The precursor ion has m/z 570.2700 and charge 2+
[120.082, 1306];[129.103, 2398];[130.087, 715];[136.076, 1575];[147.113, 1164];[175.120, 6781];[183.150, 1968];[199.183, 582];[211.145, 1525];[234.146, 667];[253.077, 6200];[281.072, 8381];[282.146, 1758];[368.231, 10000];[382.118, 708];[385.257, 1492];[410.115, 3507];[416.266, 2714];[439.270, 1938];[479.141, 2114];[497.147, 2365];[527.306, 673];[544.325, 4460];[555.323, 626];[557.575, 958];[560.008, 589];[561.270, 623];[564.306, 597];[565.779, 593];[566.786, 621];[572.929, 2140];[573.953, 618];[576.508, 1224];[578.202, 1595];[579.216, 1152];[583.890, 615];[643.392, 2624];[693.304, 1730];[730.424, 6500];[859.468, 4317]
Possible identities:
1. C(pyrocam)HESVQGALR (prob. 0.75)
Observed mass: 1138.525 Da
Peak labels: y(1) at 175.12, a(2) at 253.08, b(2) at 281.07, a(3) at 382.12, b(3) at 410.12, y(4) at 416.27, b(4)-H2O at 479.14, b(4) at 497.15, y(5) at 544.33, parent-H2O^2 at 561.27, b(5)-H2O at 578.20, y(6) at 643.39, y(7) at 730.42, y(8) at 859.47

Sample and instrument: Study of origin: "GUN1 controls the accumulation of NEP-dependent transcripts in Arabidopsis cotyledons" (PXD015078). Taxonomy: Arabidopsis thaliana. Sample conditions: strain: Col-0; genotype: wild type; material: seedlings (cotyledons); treatment: lincomycin; time: 6 days after sowing; extract: soluble protein fraction. The proteins underwent trypsin digestion. Instrument of acquisition: Q Exactive.